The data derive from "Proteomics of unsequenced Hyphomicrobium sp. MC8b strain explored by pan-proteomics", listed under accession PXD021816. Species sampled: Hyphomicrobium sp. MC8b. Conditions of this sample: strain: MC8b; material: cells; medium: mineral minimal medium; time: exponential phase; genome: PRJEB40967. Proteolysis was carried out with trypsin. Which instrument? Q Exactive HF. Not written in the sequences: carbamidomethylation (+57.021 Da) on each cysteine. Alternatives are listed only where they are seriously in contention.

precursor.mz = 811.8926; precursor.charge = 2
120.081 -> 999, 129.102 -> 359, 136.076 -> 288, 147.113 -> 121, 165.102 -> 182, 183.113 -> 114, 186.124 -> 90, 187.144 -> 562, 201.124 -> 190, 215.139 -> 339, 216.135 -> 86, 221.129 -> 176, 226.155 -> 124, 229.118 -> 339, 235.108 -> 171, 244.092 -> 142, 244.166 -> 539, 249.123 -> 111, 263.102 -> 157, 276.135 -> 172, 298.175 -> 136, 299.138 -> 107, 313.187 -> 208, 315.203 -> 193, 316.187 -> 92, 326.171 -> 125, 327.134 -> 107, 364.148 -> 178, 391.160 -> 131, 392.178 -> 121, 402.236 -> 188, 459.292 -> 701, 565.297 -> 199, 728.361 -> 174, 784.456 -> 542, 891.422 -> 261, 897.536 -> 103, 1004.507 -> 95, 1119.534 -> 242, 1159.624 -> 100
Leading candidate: IDFQDLYYYSAPK [0.99]
Chemical formula: C78H107N15O23
Matched intensity: 59%
Backbone bonds with an ion: 10 of 12
From protein: Iron-regulated ABC transporter membrane component SufB (SAMN04488557_0942, A0A1I7N0G8)
Protein positions: 81-93
Observed mass: 1621.771 Da
Fragment ions:
120.081 → immonium F
129.102 → y1-H2O+
136.076 → immonium Y
147.113 → y1+
201.124 → a2+
226.155 → y2-H2O+
229.118 → b2+
235.108 → int DF-CO
244.092 → int QD
244.166 → y2+
263.102 → int DF
276.135 → int FQ
298.175 → y3-NH3+
299.138 → int YY-CO
315.203 → y3+
327.134 → int YY
391.160 → int DFQ
402.236 → y4+
565.297 → y5+
728.361 → y6+
891.422 → y7+
1004.507 → y8+
1119.534 → y9+